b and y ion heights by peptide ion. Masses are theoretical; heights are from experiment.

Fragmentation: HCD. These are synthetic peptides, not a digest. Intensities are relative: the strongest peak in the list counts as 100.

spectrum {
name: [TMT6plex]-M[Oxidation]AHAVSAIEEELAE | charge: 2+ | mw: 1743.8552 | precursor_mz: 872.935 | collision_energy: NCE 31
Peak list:
148.060 (4%) y1 / 219.098 (6%) y2 / 332.182 (2%) y3
377.206 (1%) b1 / 448.243 (48%) b2 / 457.242 (52%) b7++
513.784 (29%) b8++ / 578.305 (54%) b9++ / 585.302 (6%) b3
642.826 (68%) b10++ / 656.339 (8%) b4 / 707.348 (100%) b11++
755.407 (15%) b5 / 763.890 (12%) b12++ / 799.408 (2%) b13++
842.439 (4%) b6 / 913.476 (9%) b7 / 1026.560 (9%) b8
1155.603 (3%) b9 / 1284.646 (1%) b10 / 1413.688 (1%) b11
}

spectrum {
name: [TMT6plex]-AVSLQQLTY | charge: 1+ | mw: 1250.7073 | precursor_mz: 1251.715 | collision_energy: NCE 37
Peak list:
283.129 (3%) y2 / 301.207 (66%) b1 / 400.276 (61%) b2
487.308 (100%) b3 / 600.392 (49%) b4 / 728.450 (73%) b5
856.509 (50%) b6 / 969.593 (11%) b7 / 1070.641 (2%) b8
}

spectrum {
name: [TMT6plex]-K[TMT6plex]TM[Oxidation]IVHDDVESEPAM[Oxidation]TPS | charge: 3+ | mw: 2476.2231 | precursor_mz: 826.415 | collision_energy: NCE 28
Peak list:
203.103 (61%) y2 / 304.150 (20%) y3 / 451.186 (2%) y4
524.335 (4%) b5++ / 592.865 (5%) b6++ / 619.276 (18%) y6
650.378 (7%) b7++ / 707.892 (12%) b8++ / 757.426 (10%) b9++
821.947 (27%) b10++ / 865.463 (10%) b11++ / 929.985 (100%) b12++
948.595 (1%) b4 / 978.511 (4%) b13++ / 1014.030 (24%) b14++
1047.664 (3%) b5 / 1087.547 (16%) b15++ / 1138.071 (17%) b16++
}

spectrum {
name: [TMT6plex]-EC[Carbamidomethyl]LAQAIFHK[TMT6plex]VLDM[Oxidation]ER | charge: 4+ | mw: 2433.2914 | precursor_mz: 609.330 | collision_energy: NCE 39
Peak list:
175.119 (27%) y1 / 304.162 (5%) y2 / 359.213 (13%) b1
424.903 (11%) y8+++ / 451.197 (17%) y3 / 473.925 (5%) y9+++
511.620 (2%) y10+++ / 519.243 (100%) b2 / 535.299 (4%) y11+++
552.981 (12%) b10+++ / 566.224 (6%) y4 / 568.321 (24%) y7++
586.004 (7%) b11+++ / 623.699 (4%) b12+++ / 632.328 (99%) b3
636.850 (43%) y8++ / 650.339 (4%) b9++ / 662.041 (6%) b13+++
703.365 (88%) b4 / 710.384 (54%) y9++ / 766.926 (17%) y10++
778.376 (11%) y6 / 802.445 (19%) y11++ / 831.423 (44%) b5
866.474 (7%) y12++ / 902.460 (55%) b6 / 1015.544 (10%) b7
1162.613 (4%) b8
}

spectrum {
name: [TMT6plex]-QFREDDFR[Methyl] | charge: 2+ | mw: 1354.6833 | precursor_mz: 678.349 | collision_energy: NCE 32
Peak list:
189.135 (7%) y1 / 336.203 (100%) y2 / 358.229 (2%) b1
451.230 (9%) y3 / 453.238 (1%) b5++ / 510.751 (2%) b6++
790.441 (1%) b4 / 905.468 (8%) b5 / 1020.495 (47%) b6
1167.563 (1%) b7
}

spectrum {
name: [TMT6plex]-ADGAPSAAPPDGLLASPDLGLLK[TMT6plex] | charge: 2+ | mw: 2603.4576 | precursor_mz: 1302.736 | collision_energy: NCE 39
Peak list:
301.207 (14%) b1 / 376.276 (59%) y1 / 416.234 (62%) b2
473.256 (38%) b3 / 489.360 (33%) y2 / 544.293 (100%) b4
602.444 (12%) y3 / 641.346 (8%) b5 / 659.465 (33%) y4
728.378 (32%) b6 / 772.549 (50%) y5 / 799.415 (78%) b7
819.487 (2%) y14++ / 868.014 (29%) y15++ / 870.452 (97%) b8
887.576 (4%) y6 / 967.505 (3%) b9 / 984.629 (55%) y7
1071.661 (24%) y8 / 1142.698 (17%) y9 / 1179.584 (10%) b11
1236.606 (2%) b12 / 1255.782 (9%) y10 / 1349.690 (3%) b13
1368.866 (1%) y11 / 1425.888 (13%) y12 / 1462.774 (2%) b14
1533.811 (2%) b15 / 1540.915 (2%) y13 / 1637.968 (5%) y14
1735.020 (13%) y15 / 1806.057 (2%) y16
}

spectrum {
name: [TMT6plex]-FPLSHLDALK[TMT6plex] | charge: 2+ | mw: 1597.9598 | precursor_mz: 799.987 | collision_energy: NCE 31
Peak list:
376.276 (34%) y1 / 377.239 (100%) b1 / 463.287 (4%) y6++
489.360 (12%) y2 / 506.803 (3%) y7++ / 555.811 (4%) b8++
560.397 (55%) y3 / 587.375 (11%) b3 / 611.871 (79%) y9++
674.407 (18%) b4 / 675.424 (26%) y4 / 788.508 (15%) y5
811.466 (15%) b5 / 924.550 (12%) b6 / 925.567 (16%) y6
1012.599 (16%) y7 / 1039.577 (54%) b7 / 1110.615 (11%) b8
1222.736 (92%) y9 / 1223.699 (45%) b9
}